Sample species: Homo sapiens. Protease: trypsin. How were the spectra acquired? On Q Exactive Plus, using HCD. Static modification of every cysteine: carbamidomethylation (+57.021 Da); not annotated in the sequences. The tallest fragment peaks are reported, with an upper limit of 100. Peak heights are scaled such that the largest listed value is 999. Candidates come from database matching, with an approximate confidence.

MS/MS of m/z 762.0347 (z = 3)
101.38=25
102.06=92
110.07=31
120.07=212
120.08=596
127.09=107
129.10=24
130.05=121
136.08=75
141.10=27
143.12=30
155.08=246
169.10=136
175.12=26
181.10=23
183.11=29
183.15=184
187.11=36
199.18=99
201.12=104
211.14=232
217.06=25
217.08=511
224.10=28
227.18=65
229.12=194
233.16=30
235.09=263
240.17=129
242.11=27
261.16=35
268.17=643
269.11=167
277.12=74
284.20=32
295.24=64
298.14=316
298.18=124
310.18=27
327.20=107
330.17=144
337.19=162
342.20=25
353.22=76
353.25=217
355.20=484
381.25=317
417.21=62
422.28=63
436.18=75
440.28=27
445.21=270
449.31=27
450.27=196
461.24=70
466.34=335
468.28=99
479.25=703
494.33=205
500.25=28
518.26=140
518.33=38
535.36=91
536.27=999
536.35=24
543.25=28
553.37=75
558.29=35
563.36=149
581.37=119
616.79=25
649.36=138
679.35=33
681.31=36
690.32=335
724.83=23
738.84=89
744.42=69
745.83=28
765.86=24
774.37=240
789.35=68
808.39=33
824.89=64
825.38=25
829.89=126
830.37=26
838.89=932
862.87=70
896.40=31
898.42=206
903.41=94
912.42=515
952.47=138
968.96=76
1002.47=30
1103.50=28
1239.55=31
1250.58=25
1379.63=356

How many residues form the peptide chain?
21 residues.

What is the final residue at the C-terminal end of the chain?
T, threonine.

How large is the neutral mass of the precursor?
Mass (neutral) 2283.082 Da, computed as (m/z − 1.00728) × 3.

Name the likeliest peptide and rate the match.
VSGQGLHEGHTFEPAEFIIDT
Confidence in the match: 99%

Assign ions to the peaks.
102.06: y1-H2O, 110.07: immonium H, 120.07: y1, 120.08: immonium F, 169.10: b2-H2O, 187.11: b2, 217.08: y2-H2O, 235.09: y2, 298.14: EPA internal, 330.17: y3-H2O, 342.20: IID internal, 445.21: FEPA internal, 461.24: AEFI internal, 543.25: b11-H2O++, 558.29: PAEFI internal, 616.79: b12-H2O++, 679.35: b7, 681.31: b13-H2O++, 690.32: b13++, 738.84: b14++, 765.86: b15-NH3++, 774.37: b15++, 808.39: b8, 829.89: b16-H2O++, 830.37: b16-NH3++, 838.89: b16++, 903.41: b17-H2O++, 912.42: b17++, 968.96: b18++, 1002.47: b10, 1103.50: b11, 1250.58: b12, 1379.63: b13

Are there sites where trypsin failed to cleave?
Count: 0.

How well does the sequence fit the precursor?
theoretical_mz=762.0342; error=+0.7 ppm.

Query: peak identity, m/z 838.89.
m/z 838.89 is assigned as b16++, that is, the first 16 residues (VSGQGLHEGHTFEPAE), charge 2+.

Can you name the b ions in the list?
b2, b7, b8, b10, b11, b12, b13, b14, b15, b16, b17 and b18.